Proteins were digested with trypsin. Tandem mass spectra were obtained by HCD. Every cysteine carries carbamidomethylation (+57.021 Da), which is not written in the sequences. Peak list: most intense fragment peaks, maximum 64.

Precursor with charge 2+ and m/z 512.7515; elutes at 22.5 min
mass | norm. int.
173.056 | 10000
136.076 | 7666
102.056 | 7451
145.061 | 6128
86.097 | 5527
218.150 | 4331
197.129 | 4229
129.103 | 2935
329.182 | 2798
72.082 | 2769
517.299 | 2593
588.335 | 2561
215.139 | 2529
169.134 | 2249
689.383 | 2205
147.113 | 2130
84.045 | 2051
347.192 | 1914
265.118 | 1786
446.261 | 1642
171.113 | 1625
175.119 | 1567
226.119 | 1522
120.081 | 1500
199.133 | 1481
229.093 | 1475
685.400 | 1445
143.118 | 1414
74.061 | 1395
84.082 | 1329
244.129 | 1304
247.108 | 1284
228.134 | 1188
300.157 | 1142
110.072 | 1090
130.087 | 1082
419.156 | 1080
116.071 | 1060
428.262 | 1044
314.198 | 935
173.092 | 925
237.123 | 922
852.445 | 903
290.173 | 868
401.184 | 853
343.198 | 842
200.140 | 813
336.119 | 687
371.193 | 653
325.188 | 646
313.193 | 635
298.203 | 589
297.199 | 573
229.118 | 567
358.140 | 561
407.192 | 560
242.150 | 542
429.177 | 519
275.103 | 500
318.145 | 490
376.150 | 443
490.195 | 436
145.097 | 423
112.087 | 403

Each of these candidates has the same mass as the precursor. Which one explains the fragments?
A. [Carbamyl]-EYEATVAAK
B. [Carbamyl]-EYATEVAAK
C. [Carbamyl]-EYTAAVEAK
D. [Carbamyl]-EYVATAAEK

The peptide is [Carbamyl]-EYTAAVEAK (C). The b and y ion matches total 6 for A, 7 for B, 10 for C and 6 for D.

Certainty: 99%
Assigned peaks:
m/z 173.06: b1
m/z 136.08: Y immonium
m/z 102.06: E immonium
m/z 145.06: a1
m/z 218.15: y2
m/z 129.10: y1-H2O
m/z 329.18: y3-H2O
m/z 72.08: V immonium
m/z 517.30: y5
m/z 588.34: y6
m/z 689.38: y7
m/z 147.11: y1
m/z 84.05: E-H2O immonium
m/z 347.19: y3
m/z 265.12: int YT
m/z 446.26: y4
m/z 171.11: int AV
m/z 226.12: int TAA-H2O
m/z 143.12: int AV-CO
m/z 74.06: T immonium
m/z 84.08: K-NH3 immonium
m/z 244.13: int TAA
m/z 247.11: int YT-H2O
m/z 300.16: int AVE
m/z 130.09: y1-NH3
m/z 419.16: b3-H2O
m/z 173.09: int TA
m/z 237.12: int YT-CO
m/z 852.45: y8
m/z 343.20: int TAAV
m/z 200.14: y2-H2O
m/z 336.12: b2
m/z 371.19: int AAVE
m/z 229.12: int VE
m/z 407.19: int YTAA
m/z 242.15: int AAV
m/z 490.20: b4-H2O
m/z 145.10: int TA-CO